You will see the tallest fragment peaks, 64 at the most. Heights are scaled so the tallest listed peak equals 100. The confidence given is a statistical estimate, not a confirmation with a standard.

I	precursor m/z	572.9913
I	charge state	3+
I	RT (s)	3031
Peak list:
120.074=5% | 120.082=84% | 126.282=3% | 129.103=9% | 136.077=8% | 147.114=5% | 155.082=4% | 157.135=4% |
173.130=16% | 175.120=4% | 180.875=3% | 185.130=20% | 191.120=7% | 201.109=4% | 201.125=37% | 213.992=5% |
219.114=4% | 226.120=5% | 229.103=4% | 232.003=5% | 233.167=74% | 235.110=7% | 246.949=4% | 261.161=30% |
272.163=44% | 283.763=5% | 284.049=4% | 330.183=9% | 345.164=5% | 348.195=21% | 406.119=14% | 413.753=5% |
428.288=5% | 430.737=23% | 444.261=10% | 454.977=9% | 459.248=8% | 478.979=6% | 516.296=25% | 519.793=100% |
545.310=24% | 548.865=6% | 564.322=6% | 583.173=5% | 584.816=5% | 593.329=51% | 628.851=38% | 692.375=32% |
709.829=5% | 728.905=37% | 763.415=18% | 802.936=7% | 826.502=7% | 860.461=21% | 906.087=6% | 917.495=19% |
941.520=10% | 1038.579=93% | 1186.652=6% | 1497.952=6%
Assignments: y1+ at 147.114; y4+ at 428.288; y7+ at 826.502; y7++ at 413.753; y8+ at 941.520; y9+ at 1038.579; y9++ at 519.793; y10++ at 593.329; y11++ at 628.851; y13++ at 728.905; b2+ at 261.161; b3+ at 348.195; y1-H2O+ at 129.103; y10-NH3++ at 584.816; b3-H2O+ at 330.183; a2+ at 233.167; int(LA-CO) at 157.135; int(SL-CO) at 173.130; int(LA) at 185.130; int(AF-CO) at 191.120; int(SL) at 201.125; int(AF) at 219.114; int(FS) at 235.110; int(SLA) at 272.163; imm. F at 120.082
Proposed peptides:
- LFSLAFPDNQRPALK	high, 99%
Mods: none | Mass error: +9.4 ppm | Share of listed intensity explained: 69% | Cleavages seen: 9 of 14 | Taxon: Homo sapiens

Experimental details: In terms of species, the sample is from Homo sapiens. Frag. method: HCD.